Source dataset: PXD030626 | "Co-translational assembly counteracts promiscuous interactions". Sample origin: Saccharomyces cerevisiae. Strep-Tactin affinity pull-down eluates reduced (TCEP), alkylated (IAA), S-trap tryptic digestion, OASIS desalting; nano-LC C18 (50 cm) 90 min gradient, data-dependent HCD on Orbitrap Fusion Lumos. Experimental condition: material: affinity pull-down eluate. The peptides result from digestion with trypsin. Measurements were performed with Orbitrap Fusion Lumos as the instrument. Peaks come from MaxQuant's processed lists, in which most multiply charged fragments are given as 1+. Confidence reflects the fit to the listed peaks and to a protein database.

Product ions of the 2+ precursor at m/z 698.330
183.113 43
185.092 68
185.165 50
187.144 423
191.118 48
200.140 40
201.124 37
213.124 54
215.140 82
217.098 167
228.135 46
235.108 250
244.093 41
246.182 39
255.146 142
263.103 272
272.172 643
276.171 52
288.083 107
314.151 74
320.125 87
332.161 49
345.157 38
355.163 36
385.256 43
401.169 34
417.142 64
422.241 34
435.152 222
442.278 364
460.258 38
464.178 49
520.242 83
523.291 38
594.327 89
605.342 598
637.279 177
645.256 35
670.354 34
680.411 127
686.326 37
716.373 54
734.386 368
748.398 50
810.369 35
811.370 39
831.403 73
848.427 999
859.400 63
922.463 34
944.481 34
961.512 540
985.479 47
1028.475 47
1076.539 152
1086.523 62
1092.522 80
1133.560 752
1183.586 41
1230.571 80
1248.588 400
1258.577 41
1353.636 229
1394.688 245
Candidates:
1. FDGDLNEYGIPR - 99%
Cleavages seen: 10 of 11
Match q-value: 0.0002
Protein match: EH domain-containing and endocytosis protein 1 (EDE1, P34216)
Residues: 994-1005
Residues the ladder does not order: P11-R12
Annotated peaks:
183.113 43 none
185.092 68 none
185.165 50 none
187.144 423 none
191.118 48 none
200.140 40 int LN-CO
201.124 37 none
213.124 54 none
215.140 82 none
217.098 167 none
228.135 46 int LN
235.108 250 a2
244.093 41 int NE
246.182 39 none
255.146 142 y2-NH3
263.103 272 b2
272.172 643 y2
276.171 52 none
288.083 107 int DGD
314.151 74 none
320.125 87 b3
332.161 49 none
345.157 38 none
355.163 36 none
385.256 43 y3
401.169 34 int DGDL
417.142 64 b4-H2O
422.241 34 none
435.152 222 b4
442.278 364 y4
460.258 38 none
464.178 49 int NEYG
520.242 83 int LNEY
523.291 38 none
594.327 89 none
605.342 598 y5
637.279 177 none
645.256 35 b6-NH3
670.354 34 none
680.411 127 none
686.326 37 none
716.373 54 y6-H2O
734.386 368 y6
748.398 50 none
810.369 35 none
811.370 39 none
831.403 73 y7-NH3
848.427 999 y7
859.400 63 none
922.463 34 none
944.481 34 y8-NH3
961.512 540 y8
985.479 47 none
1028.475 47 none
1076.539 152 y9
1086.523 62 none
1092.522 80 none
1133.560 752 y10
1183.586 41 none
1230.571 80 y11-H2O
1248.588 400 y11
1258.577 41 none
1353.636 229 none
1394.688 245 none